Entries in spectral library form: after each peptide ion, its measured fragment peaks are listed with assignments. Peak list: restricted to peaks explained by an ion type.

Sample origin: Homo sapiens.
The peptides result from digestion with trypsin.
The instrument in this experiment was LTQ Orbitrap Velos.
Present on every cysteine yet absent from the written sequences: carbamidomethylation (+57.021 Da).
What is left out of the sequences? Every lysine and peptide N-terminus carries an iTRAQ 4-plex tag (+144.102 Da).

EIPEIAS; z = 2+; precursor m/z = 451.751
<peaks>
• [387.24,100] <b2>
• [274.15,76] <b1>
• [613.33,57] <b4>
• [227.10,28] <internal-PE>
• [159.08,20] <y2-18>
• [106.05,18] <y1>
• [246.16,18] <a1>
• [177.09,15] <y2>
• [585.34,14] <a4>
• [359.24,11] <a2>
• [484.29,10] <b3>
• [340.19,8] <internal-IPE>
• [145.11,8] <whole tag>
• [199.11,5] <internal-PE-28>
• [157.13,2] <internal-IA-28>
• [185.13,2] <internal-IA>
• [211.14,2] <internal-IP>
• [369.23,2] <b2-18>
• [595.32,1] <b4-18>
• [726.42,1] <b5>
• [272.16,1] <y3-18>
• [698.42,1] <a5>
• [102.05,1] <Imm-E>
</peaks>
Chance of being right: 0.98

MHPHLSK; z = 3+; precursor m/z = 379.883
<peaks>
• [378.24,100] <y2>
• [491.33,71] <y3>
• [110.07,68] <Imm-H>
• [207.12,50] <internal-HP-28>
• [291.21,41] <y1>
• [235.12,37] <internal-HP>
• [314.70,33] <y4(2+)>
• [413.21,29] <b2>
• [324.16,20] <b4(2+)>
• [363.22,12] <y5(2+)>
• [276.15,11] <b1>
• [251.15,10] <internal-HL>
• [385.21,9] <a2>
• [628.38,8] <y4>
• [473.32,6] <y3-18>
• [360.23,6] <y2-18>
• [647.32,6] <b4>
• [223.15,5] <internal-HL-28>
• [725.44,4] <y5>
• [248.15,4] <a1>
• [305.69,3] <y4-18(2+)>
• [619.32,2] <a4>
</peaks>
Chance of being right: 0.99